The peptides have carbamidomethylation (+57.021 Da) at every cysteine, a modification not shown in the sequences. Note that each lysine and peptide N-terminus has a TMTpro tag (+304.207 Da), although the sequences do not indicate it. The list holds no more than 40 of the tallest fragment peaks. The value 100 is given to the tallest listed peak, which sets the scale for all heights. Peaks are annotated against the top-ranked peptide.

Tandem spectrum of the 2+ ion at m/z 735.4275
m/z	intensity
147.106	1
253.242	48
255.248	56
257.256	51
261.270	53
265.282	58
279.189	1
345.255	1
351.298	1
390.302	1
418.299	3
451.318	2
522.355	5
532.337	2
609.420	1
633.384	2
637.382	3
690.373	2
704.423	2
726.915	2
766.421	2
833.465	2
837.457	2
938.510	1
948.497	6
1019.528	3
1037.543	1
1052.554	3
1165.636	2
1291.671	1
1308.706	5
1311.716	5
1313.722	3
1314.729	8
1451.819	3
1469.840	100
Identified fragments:
| m/z | ion |
|---|---|
| 451.318 | y1 |
| 522.355 | y2 |
| 637.382 | y3 |
| 766.421 | y4 |
| 837.457 | y5 |
| 938.510 | y6 |
| 1052.554 | y7 |
| 418.299 | b1 |
| 532.337 | b2 |
| 633.384 | b3 |
| 704.423 | b4 |
| 833.465 | b5 |
| 948.497 | b6 |
| 1019.528 | b7 |
| 390.302 | a1 |
| 726.915 | precursor-NH3 2+ |
| 1469.840 | precursor |
Best hit: LNTAEDAK (fairly high)
Mods: only the fixed ones | Monoisotopic mass: 1468.8383 Da | Precursor error: +1.5 ppm | Bonds covered: 7 of 7 | Order not fixed by the main ion series: none

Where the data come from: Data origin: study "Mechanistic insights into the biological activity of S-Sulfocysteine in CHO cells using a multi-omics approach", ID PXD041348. Organism(s): Cricetulus griseus. Cell pellets lysed in RIPA, reduced/alkylated, on-bead trypsin digestion (KingFisher), TMTpro 16plex labeling, mixed, high-pH reversed-phase fractionation; nanoLC on Aurora C18 column with timsTOF Pro in DDA-PASEF positive mode. Digestion was done with trypsin. Source instrument: timsTOF Pro.